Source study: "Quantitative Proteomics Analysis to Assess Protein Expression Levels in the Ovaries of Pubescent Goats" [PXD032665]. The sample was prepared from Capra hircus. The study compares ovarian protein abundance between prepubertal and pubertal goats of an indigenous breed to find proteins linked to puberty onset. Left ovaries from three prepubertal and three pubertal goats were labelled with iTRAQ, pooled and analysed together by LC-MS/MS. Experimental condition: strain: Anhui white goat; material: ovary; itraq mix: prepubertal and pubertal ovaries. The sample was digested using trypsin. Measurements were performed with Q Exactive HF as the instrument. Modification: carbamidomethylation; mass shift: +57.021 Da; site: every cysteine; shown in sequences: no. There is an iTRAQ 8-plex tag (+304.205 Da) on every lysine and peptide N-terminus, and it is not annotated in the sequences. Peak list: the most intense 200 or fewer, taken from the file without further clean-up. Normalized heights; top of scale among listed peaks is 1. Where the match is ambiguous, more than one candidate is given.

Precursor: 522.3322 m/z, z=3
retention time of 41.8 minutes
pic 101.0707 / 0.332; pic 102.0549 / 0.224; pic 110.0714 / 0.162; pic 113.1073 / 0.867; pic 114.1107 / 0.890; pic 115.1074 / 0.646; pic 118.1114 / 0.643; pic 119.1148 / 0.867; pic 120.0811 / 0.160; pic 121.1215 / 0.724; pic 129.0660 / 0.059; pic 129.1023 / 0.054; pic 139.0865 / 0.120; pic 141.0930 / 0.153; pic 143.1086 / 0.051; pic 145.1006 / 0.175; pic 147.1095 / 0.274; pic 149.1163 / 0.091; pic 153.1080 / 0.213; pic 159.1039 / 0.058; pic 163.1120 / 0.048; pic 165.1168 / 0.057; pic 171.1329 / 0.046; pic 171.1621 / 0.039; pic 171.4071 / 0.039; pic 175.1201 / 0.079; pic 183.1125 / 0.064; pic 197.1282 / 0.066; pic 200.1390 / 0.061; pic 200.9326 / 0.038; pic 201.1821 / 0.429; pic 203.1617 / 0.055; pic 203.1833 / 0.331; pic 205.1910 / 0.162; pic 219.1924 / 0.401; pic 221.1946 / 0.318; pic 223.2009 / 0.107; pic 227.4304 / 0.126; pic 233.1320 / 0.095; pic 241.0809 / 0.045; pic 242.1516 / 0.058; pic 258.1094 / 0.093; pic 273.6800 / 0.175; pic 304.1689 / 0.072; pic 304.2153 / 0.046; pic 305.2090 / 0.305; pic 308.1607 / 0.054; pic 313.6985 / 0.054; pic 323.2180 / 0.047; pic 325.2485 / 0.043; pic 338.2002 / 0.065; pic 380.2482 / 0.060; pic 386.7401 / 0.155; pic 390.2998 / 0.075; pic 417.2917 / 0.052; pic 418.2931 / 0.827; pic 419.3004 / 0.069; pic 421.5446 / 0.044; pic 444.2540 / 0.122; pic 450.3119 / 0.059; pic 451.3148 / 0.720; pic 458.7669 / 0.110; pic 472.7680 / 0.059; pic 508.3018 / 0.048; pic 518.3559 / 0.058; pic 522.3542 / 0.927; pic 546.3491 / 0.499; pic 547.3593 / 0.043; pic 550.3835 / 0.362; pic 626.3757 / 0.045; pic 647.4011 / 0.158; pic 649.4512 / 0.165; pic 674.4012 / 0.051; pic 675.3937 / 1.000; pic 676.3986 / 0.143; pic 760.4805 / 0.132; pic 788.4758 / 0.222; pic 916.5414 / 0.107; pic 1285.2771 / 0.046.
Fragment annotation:
y1	451.31
y2	550.38
y3	649.45
b1	418.29
b2	546.35
b3	675.39
b4	788.48
b5	916.54
y4-17	760.48
a1	390.30
a2	518.36
a3	647.40
imm(Q)	101.07
imm(E)	102.05
intact tag	305.21
tag reporter	113.11
tag reporter	114.11
tag reporter	115.11
tag reporter	118.11
tag reporter	119.11
tag reporter	121.12
b1 13C	419.30
b3 13C	676.40
Peptide matches:
  IQEIQVVK, 99%
Mods: only the fixed ones | Chemical formula: C57[13C]14H125N17[15N]2O19 | Theoretical neutral mass: 1563.9810 Da | Mass error: -3.9 ppm | Backbone bonds with an ion: 7 of 7 | Precursor neutral mass: 1563.975 Da | Order not fixed by the main ion series: none